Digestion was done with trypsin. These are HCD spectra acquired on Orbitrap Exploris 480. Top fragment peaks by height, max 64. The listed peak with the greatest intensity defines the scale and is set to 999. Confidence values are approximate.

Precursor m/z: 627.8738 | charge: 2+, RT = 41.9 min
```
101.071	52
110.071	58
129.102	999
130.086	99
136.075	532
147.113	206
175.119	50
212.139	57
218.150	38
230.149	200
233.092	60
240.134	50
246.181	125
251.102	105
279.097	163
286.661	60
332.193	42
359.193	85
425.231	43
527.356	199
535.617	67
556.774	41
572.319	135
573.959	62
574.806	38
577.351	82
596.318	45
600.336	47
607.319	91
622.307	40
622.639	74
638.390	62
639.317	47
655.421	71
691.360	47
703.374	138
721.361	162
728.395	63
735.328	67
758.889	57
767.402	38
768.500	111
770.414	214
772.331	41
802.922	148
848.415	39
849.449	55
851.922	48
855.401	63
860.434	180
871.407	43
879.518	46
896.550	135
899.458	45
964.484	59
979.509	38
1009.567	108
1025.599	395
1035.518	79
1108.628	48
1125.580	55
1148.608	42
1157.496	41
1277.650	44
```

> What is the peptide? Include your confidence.
#1 TKEQIQPAIVK | 99%

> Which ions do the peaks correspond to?
y1-H2O (129.102), y9 (1025.599), y1 (147.113), b2 (230.149), y5 (527.356), y8 (896.550), y2 (246.181), y7 (768.500), b9 (1009.567), y1-NH3 (130.086), b3 (359.193), y10^2 (577.351), y6 (655.421), b6 (728.395), y6-NH3 (638.390), b2-H2O (212.139), immonium Q (101.071), b10 (1108.628), b5 (600.336)
Probably co-isolated: YDAQKEIADKNFQNAK [z=3] - y2 (218.150), b2 (279.097), y3 (332.193), y5 (607.319), y6 (721.361), b6 (735.328), b7 (848.415), y8 (964.484), y9 (1035.518), y10 (1148.608), y11 (1277.650)